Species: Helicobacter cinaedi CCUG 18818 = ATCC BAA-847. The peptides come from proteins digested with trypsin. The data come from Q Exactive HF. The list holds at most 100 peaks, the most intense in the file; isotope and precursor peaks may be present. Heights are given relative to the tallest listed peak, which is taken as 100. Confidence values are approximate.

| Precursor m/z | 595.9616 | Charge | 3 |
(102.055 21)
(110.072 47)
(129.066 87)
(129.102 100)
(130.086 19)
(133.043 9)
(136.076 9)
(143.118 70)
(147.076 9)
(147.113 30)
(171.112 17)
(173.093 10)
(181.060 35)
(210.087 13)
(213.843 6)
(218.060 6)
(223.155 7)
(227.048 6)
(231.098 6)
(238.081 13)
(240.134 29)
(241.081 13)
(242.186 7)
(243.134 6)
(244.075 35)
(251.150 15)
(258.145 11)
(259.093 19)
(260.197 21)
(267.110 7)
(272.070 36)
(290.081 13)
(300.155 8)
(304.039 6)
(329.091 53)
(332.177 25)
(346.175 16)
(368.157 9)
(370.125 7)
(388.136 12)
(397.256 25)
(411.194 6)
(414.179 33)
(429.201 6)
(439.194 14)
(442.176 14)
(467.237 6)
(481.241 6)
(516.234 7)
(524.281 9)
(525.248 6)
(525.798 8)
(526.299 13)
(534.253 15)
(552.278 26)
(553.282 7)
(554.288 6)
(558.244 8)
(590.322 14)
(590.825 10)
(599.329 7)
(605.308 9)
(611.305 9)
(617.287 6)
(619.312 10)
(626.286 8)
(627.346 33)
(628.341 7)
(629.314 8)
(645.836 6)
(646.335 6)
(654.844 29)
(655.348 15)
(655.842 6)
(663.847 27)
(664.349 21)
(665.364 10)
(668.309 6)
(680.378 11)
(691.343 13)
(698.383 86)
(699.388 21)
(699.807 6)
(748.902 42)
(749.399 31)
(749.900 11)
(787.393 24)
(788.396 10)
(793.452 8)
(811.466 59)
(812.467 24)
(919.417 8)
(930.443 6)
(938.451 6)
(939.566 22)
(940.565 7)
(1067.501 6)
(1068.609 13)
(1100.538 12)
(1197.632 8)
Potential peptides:
1) EC(cam)GIEEEKIATEHIK 99%
Molecular formula: C75H124N20O28S | Calculated mass: 1784.8615 Da | Precursor mass error: +0.8 ppm | Intensity explained: 68% | Cleavages seen: 12 of 14 | Source protein: Polyribonucleotide nucleotidyltransferase (pnp, A0AAI8MHJ3) | Protein positions: 290-304 | Observed mass: 1784.863 Da
Peak annotations:
y1	147.113
y2	260.197
y3	397.256
y4	526.299
y5	627.346
y6	698.383
y7	811.466
y8	939.566
y9	1068.609
y10(2+)	599.329
y11(2+)	663.847
y13(2+)	748.902
b2	290.081
y1-H2O	129.102
y1-NH3	130.086
y2-H2O	242.186
y6-H2O	680.378
y7-H2O	793.452
y9-H2O(2+)	525.798
y10-H2O(2+)	590.322
y11-H2O(2+)	654.844
b2-H2O	272.070
b3-H2O	329.091
b4-H2O	442.176
a1	102.055
internal GI-CO	143.118
internal GI	171.112
internal AT	173.093
internal C(cam)G	218.060
internal HI-CO	223.155
internal TE	231.098
internal EK-H2O	240.134
internal EE-H2O	241.081
internal IE	243.134
internal HI	251.150
internal EK	258.145
internal EE	259.093
internal EH	267.110
internal GIE	300.155
internal TEH	368.157
internal EEE-H2O	370.125
internal EEE	388.136
internal GIEE	429.201
internal ATEH	439.194
internal TEHI	481.241
internal EEEK	516.234
H immonium	110.072
C(cam) immonium	133.043
y10-H2O(2+) isotope	590.825
y11-H2O(2+) isotope	655.348
y11(2+) isotope	664.349
y6 isotope	699.388
y13(2+) isotope	749.399
y13(2+) 2nd isotope	749.900
y7 isotope	812.467
y8 isotope	940.565